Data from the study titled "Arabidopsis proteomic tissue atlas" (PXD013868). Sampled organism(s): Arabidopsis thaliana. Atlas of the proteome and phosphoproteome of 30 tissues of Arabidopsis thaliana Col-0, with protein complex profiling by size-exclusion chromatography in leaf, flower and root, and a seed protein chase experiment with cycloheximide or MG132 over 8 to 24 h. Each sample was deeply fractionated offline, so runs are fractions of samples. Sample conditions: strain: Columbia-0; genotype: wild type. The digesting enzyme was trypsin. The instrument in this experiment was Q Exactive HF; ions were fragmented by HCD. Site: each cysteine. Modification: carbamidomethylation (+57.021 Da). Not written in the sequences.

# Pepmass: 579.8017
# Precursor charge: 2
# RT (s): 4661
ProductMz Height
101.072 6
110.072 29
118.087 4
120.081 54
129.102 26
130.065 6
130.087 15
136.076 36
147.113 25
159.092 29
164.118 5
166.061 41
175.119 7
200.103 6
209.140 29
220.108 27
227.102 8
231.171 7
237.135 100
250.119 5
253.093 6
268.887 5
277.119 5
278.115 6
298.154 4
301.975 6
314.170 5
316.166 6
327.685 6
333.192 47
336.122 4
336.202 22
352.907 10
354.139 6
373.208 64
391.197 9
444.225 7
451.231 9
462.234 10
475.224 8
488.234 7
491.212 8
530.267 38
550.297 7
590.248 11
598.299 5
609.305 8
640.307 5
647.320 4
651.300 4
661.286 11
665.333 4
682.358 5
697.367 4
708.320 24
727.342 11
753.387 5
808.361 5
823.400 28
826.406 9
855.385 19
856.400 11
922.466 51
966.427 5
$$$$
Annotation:
  110.07 H immonium
  120.08 F immonium
  129.10 y1-H2O+
  130.09 y1-NH3+
  147.11 y1+
  159.09 W immonium
  209.14 a2+
  237.14 b2+
  277.12 FE internal
  314.17 VDV internal
  316.17 y2-NH3+
  333.19 y2+
  336.20 b3+
  444.23 y3-H2O+
  451.23 b4+
  462.23 y3+
  491.21 DVFE internal
  530.27 y8++
  550.30 b5+
  609.31 y4+
  697.37 b6+
  823.40 y6+
  826.41 b7+
  922.47 y7+
Candidates, best first:
1. VHVDVFEWK (firm)
Mods: none
Precursor error: +1.6 ppm
Explained intensity: 57%
Bonds covered: 8 of 8
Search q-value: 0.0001
Precursor neutral mass: 1157.589 Da
Order not shown by the fragments: none
Probably co-isolated: YKNYLAQFGYDPEK (3+, m/z 579.28): y3+ 373.21, y4+ 488.23, y5+ 651.30, b5+ 682.36, y6+ 708.32, y7+ 855.39